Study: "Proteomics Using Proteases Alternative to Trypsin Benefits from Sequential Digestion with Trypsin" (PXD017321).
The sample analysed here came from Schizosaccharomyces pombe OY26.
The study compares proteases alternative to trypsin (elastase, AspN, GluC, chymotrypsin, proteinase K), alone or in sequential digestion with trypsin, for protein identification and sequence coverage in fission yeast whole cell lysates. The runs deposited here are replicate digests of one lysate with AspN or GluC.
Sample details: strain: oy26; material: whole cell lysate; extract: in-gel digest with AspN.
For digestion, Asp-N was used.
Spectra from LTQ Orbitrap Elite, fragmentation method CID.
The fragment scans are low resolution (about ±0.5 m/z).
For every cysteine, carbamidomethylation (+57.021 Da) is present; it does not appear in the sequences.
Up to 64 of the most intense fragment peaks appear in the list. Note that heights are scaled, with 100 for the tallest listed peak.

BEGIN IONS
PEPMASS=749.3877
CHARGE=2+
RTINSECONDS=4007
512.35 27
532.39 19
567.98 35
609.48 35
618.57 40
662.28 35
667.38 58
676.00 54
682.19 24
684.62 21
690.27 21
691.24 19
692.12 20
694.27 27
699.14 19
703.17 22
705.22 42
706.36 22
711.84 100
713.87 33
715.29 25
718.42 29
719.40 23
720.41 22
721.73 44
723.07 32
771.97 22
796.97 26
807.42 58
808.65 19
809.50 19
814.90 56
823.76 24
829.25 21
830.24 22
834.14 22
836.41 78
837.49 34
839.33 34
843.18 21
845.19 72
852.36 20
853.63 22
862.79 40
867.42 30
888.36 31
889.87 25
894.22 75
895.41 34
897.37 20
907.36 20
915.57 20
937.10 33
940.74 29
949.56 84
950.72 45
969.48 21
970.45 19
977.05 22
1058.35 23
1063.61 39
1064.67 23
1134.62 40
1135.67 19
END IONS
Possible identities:
- AQVGRPNILNATDE | 99%
Theoretical neutral mass: 1496.7583 Da
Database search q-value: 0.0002
Protein match: Small ribosomal subunit protein uS2A (rps001, Q9Y7L8)
Taxon: Schizosaccharomyces pombe
Precursor neutral mass: 1496.761 Da
Order not fixed by the main ion series: Q2-R5, N7-I8, T12-E14
Assignments: b9 = 949.56, b8 = 836.41, b9 M+1 = 950.72, b11 = 1134.62, b10 = 1063.61, b6 = 609.48, y6 = 662.28, b8 M+1 = 837.49, y13++ = 713.87, b5 = 512.35, b10 M+1 = 1064.67, y9-NH3 = 969.48, b11 M+1 = 1135.67